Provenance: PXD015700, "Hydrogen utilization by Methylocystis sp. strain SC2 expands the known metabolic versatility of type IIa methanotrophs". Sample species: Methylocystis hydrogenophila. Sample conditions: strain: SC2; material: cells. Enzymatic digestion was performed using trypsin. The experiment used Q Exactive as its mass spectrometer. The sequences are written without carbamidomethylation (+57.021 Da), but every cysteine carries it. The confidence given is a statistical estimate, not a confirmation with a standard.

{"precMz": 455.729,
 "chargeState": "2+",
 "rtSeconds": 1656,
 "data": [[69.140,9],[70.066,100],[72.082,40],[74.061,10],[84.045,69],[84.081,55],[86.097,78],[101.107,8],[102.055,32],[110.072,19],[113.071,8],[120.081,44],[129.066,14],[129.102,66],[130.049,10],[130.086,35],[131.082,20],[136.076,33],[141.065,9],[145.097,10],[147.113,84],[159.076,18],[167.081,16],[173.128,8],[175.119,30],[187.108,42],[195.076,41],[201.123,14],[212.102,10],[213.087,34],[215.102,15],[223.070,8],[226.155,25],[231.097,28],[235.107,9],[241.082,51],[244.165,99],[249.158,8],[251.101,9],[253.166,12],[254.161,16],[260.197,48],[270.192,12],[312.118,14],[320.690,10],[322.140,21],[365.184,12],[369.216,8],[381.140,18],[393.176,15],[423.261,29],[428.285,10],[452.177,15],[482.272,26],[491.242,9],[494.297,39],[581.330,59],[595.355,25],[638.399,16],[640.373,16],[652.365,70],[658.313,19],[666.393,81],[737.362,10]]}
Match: EEASAYIK
Reliability: 0.99
Modified residues: none
Elemental formula: C40H63N9O15
Monoisotopic mass: 909.4444 Da
Intensity explained: 46%
Bond coverage: 6 of 7
Order taken from the database: none
Assigned peaks: 147.113 is y1 | 86.097 is imm(L/I) | 652.365 is y6 | 84.045 is imm(E-H2O) | 129.102 is y1-H2O | 581.330 is y5 | 84.081 is imm(K-NH3) | 241.082 is b2-H2O | 260.197 is y2 | 494.297 is y4 | 130.086 is y1-NH3 | 136.076 is imm(Y) | 102.055 is a1 | 423.261 is y3 | 231.097 is a2 | 322.140 is int(SAY) | 393.176 is int(ASAY) | 312.118 is b3-H2O | 101.107 is imm(K)
Likely co-fragmented peptide: LRPDIAPK (2+), giving 244.165 is y2 | 270.192 is b2 | 428.285 is y4 | 482.272 is b4 | 595.355 is b5 | 666.393 is b6